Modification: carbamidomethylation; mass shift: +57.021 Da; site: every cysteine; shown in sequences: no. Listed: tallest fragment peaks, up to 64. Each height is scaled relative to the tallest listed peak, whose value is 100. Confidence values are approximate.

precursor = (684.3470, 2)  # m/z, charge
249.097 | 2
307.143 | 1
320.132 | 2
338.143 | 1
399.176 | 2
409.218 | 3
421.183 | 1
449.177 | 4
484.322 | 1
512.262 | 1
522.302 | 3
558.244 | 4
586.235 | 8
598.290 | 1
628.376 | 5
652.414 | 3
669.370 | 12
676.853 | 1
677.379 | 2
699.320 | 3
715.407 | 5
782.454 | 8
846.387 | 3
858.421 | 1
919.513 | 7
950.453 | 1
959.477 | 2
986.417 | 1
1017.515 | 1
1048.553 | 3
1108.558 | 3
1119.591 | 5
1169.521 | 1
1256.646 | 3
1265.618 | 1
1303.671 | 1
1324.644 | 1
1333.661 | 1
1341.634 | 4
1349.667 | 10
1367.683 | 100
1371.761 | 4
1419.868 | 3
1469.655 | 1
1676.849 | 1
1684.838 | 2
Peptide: [-17.0265]-QHAEHIFLSFR
Confidence: 99%
Could also be: n/a
Modifications: cyclisation to pyroglutamate on the N-terminus | Elemental formula: C64H90N18O16 | Calculated monoisotopic mass: 1366.6782 Da | Precursor error: +0.9 ppm | Bond coverage: 8 of 10 | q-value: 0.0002 | Protein: Exportin-4 (Xpo4, Q9ESJ0) | Protein's organism: Mus musculus | Order not shown by the fragments: S9-R11
Ions assigned: y3+ (409.218) | y4+ (522.302) | y5+ (669.370) | y6+ (782.454) | y7+ (919.513) | y8+ (1048.553) | y9+ (1119.591) | y10+ (1256.646) | b2+ (249.097) | b3+ (320.132) | b4+ (449.177) | b5+ (586.235) | b6+ (699.320) | b7+ (846.387) | b8+ (959.477) | a4+ (421.183) | a5+ (558.244) | parent+ (1367.683) | int(HAE) (338.143)

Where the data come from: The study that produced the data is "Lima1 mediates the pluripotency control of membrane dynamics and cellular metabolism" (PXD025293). Species of origin: Mus musculus. Experimental condition: treatment: proximity-dependent biotinylation of Lima1 interactors; extract: anti-biotin antibody enrichment of biotinylated peptides. The protein sample was treated with trypsin for digestion. Instrument: timsTOF Pro. Fragment m/z values are singly charged equivalents where a charge could be assigned, and as recorded otherwise.